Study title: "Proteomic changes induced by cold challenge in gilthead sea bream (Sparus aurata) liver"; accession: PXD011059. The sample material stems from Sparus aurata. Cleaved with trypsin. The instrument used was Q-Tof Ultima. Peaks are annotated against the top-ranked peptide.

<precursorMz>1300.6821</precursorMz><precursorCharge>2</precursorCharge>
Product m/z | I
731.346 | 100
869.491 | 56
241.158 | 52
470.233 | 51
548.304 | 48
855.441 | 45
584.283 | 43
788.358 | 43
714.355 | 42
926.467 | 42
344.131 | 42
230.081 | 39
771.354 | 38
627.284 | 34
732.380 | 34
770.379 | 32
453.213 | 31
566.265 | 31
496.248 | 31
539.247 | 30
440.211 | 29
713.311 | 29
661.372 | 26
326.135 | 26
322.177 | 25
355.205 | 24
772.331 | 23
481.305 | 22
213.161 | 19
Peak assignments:
a2 213.16
internal-ND 230.08
b2 241.16
b3 355.21
b4-NH3 453.21
b4 470.23
y5 548.30
b5-H2O 566.27
b5 584.28
y6 661.37
b6-H2O 713.31
b6 731.35
b7-H2O 770.38
b7-NH3 771.35
b7 788.36
y8 869.49
b17-NH3(2+) 926.47
Candidate: [+27.9949]-VINDNFGIIEGLMSTVHAITATQK - weak, 40%
Neutral mass: 2599.350 Da